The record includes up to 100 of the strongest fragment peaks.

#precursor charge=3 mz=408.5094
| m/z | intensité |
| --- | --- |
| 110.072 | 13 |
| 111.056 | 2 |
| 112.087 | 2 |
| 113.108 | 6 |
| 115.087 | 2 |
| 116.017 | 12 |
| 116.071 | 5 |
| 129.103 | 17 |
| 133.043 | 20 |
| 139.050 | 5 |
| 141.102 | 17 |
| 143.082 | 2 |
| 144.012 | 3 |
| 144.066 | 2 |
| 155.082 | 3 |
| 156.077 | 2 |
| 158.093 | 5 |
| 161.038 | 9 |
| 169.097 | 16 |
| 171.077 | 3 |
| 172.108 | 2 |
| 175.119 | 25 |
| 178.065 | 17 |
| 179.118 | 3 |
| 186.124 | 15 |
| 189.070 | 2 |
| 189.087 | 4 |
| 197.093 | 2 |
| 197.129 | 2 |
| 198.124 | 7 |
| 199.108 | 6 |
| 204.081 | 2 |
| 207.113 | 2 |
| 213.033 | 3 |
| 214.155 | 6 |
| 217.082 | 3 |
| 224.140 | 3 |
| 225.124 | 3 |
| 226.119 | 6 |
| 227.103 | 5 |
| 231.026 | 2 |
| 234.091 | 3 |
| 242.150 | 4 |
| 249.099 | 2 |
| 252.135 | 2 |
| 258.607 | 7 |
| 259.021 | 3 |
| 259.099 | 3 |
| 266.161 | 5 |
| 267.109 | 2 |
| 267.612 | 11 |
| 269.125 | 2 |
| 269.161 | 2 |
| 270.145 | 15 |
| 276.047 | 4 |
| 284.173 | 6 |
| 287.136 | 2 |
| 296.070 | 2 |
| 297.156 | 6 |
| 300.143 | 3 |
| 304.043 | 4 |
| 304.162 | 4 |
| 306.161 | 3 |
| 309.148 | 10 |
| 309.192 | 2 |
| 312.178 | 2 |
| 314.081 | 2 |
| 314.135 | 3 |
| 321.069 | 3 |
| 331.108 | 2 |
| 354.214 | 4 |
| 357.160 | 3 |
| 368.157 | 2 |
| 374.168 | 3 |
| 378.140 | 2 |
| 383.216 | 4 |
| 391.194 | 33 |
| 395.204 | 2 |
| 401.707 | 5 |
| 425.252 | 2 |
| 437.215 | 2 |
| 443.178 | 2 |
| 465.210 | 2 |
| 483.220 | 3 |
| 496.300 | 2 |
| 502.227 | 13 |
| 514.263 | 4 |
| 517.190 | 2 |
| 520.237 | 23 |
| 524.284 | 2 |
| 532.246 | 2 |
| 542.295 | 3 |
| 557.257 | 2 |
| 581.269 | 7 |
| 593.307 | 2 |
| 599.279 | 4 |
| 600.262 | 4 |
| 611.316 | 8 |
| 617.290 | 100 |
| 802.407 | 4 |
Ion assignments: {"112.09": "R-NH3 immonium", "133.04": "a(1)", "158.09": "y(1)-NH3", "175.12": "y(1)", "189.09": "internal ES-CO", "199.11": "internal PE-CO", "217.08": "internal ES", "227.10": "internal PE", "287.14": "y(2)-NH3", "300.14": "y(5)-H2O++", "304.16": "y(2)", "309.15": "y(5)++", "314.14": "internal PES", "321.07": "b(2)", "374.17": "y(3)-NH3", "391.19": "y(3)", "401.71": "y(6)++", "443.18": "internal PESE", "502.23": "y(4)-H2O", "520.24": "y(4)", "532.25": "y(8)++", "599.28": "y(5)-H2O", "600.26": "y(5)-NH3", "617.29": "y(5)", "802.41": "y(6)"}
Top hit: C[+57.0215]C[+57.0215]TK[+57.0215]PESER, very likely, 90%
PTMs: carbamidomethylation on C1, carbamidomethylation on C2 and carbamidomethylation on K4 | Precursor mass error: -0.6 ppm | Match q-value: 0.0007 | Protein match: Albumin (ALB, P02769) | Residues: 460-468 | Species: Bos taurus

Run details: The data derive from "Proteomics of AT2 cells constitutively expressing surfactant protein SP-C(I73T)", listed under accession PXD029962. The sample derives from Mus musculus. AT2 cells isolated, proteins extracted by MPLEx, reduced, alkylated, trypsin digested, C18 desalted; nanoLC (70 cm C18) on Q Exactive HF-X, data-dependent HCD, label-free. Experimental condition: strain: C57BL/6J; material: isolated lung alveolar type 2 cells; genotype: Sftpc I73T knock-in with Emc3 deletion in AT2 cells (I73T/CreERT;Emc3 flox/flox). Peptides were produced with trypsin as the protease. Ion dissociation was performed by HCD.